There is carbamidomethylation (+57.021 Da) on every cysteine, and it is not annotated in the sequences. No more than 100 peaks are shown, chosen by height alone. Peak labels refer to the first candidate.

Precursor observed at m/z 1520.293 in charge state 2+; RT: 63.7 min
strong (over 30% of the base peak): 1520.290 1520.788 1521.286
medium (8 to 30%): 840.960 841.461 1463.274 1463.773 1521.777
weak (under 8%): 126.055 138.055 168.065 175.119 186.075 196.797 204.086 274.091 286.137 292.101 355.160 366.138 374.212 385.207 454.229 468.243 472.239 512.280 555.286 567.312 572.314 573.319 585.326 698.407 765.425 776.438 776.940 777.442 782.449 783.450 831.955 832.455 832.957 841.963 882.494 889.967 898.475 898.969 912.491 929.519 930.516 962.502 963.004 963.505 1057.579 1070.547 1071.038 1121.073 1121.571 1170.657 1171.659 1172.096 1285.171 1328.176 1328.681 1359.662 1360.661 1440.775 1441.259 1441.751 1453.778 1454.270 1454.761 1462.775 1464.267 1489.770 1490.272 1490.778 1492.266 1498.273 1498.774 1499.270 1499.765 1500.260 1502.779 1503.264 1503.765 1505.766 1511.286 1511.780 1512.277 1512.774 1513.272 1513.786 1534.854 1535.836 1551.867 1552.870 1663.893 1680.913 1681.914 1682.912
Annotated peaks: 1520.788 [parent^2+ 13C], 1521.286 [parent^2+ 13C2], 1520.290 [parent^2+], 1463.274 [y27^2+ 13C], 840.960 [y14^2+], 841.461 [y14^2+ 13C], 1521.777 [parent^2+ 13C3], 1463.773 [y27^2+ 13C2], 1512.277 [parent-17^2+ 13C], 1511.780 [parent-17^2+], 1462.775 [y27^2+], 963.004 [y17^2+ 13C], 962.502 [y17^2+], 841.963 [y14^2+ 13C2], 1512.774 [parent-17^2+ 13C2], 782.449 [y7], 1511.286 [parent-18^2+], 1680.913 [y14], 175.119 [y1], 831.955 [y14-18^2+], 832.455 [y14-18^2+ 13C], 572.314 [y5], 1681.914 [y14 13C], 1464.267 [y27^2+ 13C3], 963.505 [y17^2+ 13C2], 555.286 [y5-17], 929.519 [y8], 1551.867 [y13], 1552.870 [y13 13C], 1513.272 [parent-17^2+ 13C3], 286.137 [b3], 567.312 [b6-18], 1454.270 [y27-18^2+ 13C], 1170.657 [y10], 1454.761 [y27-18^2+ 13C2], 1534.854 [y13-17], 832.957 [y14-18^2+ 13C2], 1057.579 [y9], 698.407 [b7], 783.450 [y7 13C], 898.969 [y15^2+ 13C], 1359.662 [b14], 882.494 [b9-18], 355.160 [int(EPQ)], 765.425 [y7-17], 1682.912 [y14 13C2], 1453.778 [y27-18^2+], 930.516 [y8 13C], 1360.661 [b14 13C], 898.475 [y15^2+], 585.326 [b6], 1328.681 [y24^2+ 13C], 1663.893 [y14-17], 472.239 [b5], 374.212 [y3], 1121.571 [y20^2+ 13C], 1121.073 [y20^2+], 385.207 [b4], 454.229 [b5-18], 1328.176 [y24^2+], 573.319 [y5 13C], 1171.659 [y10 13C], 1070.547 [y19^2+], 889.967 [y15-17^2+], 912.491 [y8-17]
Candidate: DGLVSLLTTSEGADEPQRLQFPLPTAQR 99%
Mods: none
Molecular formula: C132H215N37O45
Calculated monoisotopic mass: 3038.5673 Da
Bond coverage: 19 of 27
Protein match: Galactokinase (GALK1, P51570)
Organism: Homo sapiens
Measured neutral mass: 3038.571 Da

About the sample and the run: The sample analysed here came from Homo sapiens. Digestion was done with trypsin. Frag. method: HCD.